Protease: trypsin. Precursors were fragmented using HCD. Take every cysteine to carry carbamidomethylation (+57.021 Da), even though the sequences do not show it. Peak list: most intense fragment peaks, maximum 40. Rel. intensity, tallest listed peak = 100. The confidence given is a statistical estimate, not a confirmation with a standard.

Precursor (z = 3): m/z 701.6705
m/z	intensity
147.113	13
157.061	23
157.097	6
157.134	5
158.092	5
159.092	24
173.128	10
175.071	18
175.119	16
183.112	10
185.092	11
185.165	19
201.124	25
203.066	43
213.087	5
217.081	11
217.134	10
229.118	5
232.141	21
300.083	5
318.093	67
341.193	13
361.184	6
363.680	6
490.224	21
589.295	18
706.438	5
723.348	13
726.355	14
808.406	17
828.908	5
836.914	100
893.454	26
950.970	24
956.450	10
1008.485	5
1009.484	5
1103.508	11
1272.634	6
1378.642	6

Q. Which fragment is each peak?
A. {"y1": 175.119, "y2": 232.141, "y3": 361.184, "y4": 490.224, "y5": 589.295, "y6": 726.355, "y6 2+": 363.680, "y8": 956.450, "y9": 1103.508, "y11 2+": 723.348, "y13 2+": 808.406, "y14 2+": 836.914, "y15 2+": 893.454, "y16 2+": 950.970, "y17 2+": 1008.485, "b2": 203.066, "b3": 318.093, "y1-NH3": 158.092, "b3-H2O": 300.083, "a2": 175.071, "int. DL-CO": 201.124, "int. DL": 229.118, "imm. W": 159.092}

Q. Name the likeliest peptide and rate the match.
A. SDDLGGLWRFTEHVEEGR
How sure: very strong
Other possibilities: n/a

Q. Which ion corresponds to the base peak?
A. For m/z 836.914, the assignment is y14 2+: the last 14 residues (GGLWRFTEHVEEGR), charge 2+.

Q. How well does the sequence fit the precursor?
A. +3.8 ppm, based on a calculated m/z of 701.6679.

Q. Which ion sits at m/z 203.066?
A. The annotation at m/z 203.066 is b2, which stands for the first 2 residues (SD), charge 1+.

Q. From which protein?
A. Dimethylaniline monooxygenase [N-oxide-forming] (FMO1, A0A3Q2H2F7), residues 34 to 51.